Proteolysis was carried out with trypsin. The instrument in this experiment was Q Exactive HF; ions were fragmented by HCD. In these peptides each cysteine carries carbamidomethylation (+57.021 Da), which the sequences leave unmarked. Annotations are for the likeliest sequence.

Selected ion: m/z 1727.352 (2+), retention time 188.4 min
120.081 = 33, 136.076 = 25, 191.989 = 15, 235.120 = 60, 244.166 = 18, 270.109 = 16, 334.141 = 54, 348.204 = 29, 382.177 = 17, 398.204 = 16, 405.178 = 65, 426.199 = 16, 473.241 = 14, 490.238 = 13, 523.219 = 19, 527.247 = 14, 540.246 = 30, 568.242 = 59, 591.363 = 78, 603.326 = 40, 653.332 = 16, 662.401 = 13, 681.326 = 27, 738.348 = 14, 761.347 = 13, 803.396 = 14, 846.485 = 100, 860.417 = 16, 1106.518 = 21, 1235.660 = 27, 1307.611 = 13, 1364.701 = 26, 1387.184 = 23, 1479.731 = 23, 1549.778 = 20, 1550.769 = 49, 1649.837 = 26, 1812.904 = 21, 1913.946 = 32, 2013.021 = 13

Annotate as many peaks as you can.
244.166 (y2), 591.363 (y5), 662.401 (y6), 846.485 (y8), 1235.660 (y12), 1364.701 (y13), 1479.731 (y14), 1550.769 (y15), 1649.837 (y16), 1812.904 (y17), 1913.946 (y18), 2013.021 (y19), 1387.184 (y27^2), 334.141 (b3), 405.178 (b4), 568.242 (b5), 681.326 (b6), 738.348 (b7), 1106.518 (b11), 540.246 (a5), 653.332 (a6), 235.120 (internal-PH), 270.109 (internal-GPD), 348.204 (internal-PHI), 382.177 (internal-FAY), 603.326 (internal-PSAPHI), 120.081 (immonium F), 136.076 (immonium Y)

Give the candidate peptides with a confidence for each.
GEFAYIGPDGVTYAVTYVAN[+0.9840]EGGFQPSAPHIPK
Conf.: 99%